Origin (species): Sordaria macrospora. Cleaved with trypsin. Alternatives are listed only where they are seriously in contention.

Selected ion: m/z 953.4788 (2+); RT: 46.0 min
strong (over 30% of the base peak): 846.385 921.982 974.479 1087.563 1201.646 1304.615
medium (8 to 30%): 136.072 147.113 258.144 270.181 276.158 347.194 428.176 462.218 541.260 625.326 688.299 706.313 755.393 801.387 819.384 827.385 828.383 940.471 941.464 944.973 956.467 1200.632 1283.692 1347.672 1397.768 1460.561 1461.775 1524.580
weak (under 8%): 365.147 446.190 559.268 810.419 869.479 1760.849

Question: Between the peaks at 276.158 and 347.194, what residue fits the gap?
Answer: It works out to 71.036, which fits alanine (A) (residue mass 71.037).

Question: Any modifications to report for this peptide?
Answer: Yes, the peptide is modified: oxidation on M7.

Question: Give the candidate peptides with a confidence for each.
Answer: GTESALM[Oxidation]IIKPTADDAEK
Probability: 99%
Lower-ranked matches: -

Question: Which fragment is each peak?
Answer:
147.113  y1
258.144  y2-H2O
276.158  y2
347.194  y3
428.176  b5-H2O
446.190  b5
462.218  y4
541.260  b6-H2O
559.268  b6
688.299  b7-H2O
706.313  b7
755.393  b8-CH4SO
801.387  b8-H2O
819.384  b8
828.383  y8-H2O
846.385  y8
944.973  parent-NH3(2+)
956.467  y9-H2O
974.479  y9
1087.563  y10
1200.632  y11
1283.692  y12-CH4SO
1347.672  y12